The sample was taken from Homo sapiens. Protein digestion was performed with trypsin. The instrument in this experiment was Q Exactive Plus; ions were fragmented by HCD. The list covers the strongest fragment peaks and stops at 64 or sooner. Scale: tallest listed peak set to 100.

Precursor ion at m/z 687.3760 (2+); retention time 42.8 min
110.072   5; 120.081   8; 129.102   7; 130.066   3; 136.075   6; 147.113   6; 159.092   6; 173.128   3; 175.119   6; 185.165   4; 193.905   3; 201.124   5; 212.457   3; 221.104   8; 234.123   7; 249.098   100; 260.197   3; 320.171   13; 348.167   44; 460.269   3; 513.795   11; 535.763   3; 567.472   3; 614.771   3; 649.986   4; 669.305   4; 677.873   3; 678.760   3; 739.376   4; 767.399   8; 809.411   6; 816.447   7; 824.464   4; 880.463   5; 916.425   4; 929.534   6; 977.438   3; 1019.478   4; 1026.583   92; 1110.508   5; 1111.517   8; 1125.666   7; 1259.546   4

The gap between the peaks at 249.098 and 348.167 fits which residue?
The interval measures 99.069 and matches valine (V), residue mass 99.068.

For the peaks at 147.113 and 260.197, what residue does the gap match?
A difference of 113.084 is observed; it matches leucine or isoleucine (L/I), residue mass 113.084.

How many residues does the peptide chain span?
12 residues long.

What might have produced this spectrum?
1. (pyro)-QHVPLEQVEALK: 99%

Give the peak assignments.
y1 = 147.113, y2 = 260.197, y7 = 816.447, y8 = 929.534, y9 = 1026.583, y9^2 = 513.795, b2 = 249.098, b3 = 348.167, y1-H2O = 129.102, a2 = 221.104, a3 = 320.171, imm H = 110.072

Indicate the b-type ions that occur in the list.
b2 and b3.